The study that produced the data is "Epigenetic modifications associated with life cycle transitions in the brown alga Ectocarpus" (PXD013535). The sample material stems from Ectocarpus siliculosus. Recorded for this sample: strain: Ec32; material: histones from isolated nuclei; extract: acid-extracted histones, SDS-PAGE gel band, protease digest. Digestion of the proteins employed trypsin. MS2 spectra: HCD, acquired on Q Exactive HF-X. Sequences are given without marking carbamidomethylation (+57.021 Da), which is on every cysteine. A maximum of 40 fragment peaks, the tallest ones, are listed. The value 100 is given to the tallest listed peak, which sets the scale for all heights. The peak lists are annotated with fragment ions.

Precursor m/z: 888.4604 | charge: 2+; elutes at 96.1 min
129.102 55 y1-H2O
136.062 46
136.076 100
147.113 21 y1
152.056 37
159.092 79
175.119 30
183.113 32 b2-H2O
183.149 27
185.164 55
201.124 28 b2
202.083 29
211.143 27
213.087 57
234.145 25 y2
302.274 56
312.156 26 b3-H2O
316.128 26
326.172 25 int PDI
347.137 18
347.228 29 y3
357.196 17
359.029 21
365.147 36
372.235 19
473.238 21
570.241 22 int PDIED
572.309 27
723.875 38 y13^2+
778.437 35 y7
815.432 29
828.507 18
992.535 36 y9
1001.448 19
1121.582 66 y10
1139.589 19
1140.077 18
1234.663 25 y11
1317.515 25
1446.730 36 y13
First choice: LSEPDIEDVANFVLSK (prob. 0.99)
PTMs: none
Calculated mass: 1774.8989 Da
Precursor mass error: +4.1 ppm
Share of listed intensity explained: 37%
Cleavages seen: 9 of 15
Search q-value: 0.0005